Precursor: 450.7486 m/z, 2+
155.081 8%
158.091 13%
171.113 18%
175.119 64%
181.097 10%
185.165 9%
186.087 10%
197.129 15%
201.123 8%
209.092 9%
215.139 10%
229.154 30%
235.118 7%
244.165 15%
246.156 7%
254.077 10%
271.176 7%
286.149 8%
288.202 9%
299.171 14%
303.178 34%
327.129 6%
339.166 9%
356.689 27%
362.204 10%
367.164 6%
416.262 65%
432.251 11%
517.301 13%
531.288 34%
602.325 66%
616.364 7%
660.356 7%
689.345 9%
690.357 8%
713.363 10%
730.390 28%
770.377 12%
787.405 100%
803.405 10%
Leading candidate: IGQADLGAR
Confidence: 0.99
Chemical formula: C37H65N13O13
Precursor mass error: +0.2 ppm
Bonds covered: 8 of 8
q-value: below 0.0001
Organism: Ruegeria pomeroyi
Observed mass: 899.483 Da
Stretches of unproven order: none
Peak annotations: 175.119 [y1], 246.156 [y2], 303.178 [y3], 416.262 [y4], 531.288 [y5], 602.325 [y6], 730.390 [y7], 787.405 [y8], 171.113 [b2], 299.171 [b3], 158.091 [y1-17], 286.149 [y3-17], 713.363 [y7-17], 356.689 [y7-18^2], 770.377 [y8-17], 271.176 [a3], 186.087 [internal-GQ]

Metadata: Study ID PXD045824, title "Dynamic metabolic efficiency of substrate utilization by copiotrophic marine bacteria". Species in the dataset: Alteromonas macleodii and Ruegeria pomeroyi DSS-3. Sample details: strain: DSS-3; material: cells; medium: acetate. Digestion was done with trypsin. Instrument | Orbitrap Fusion.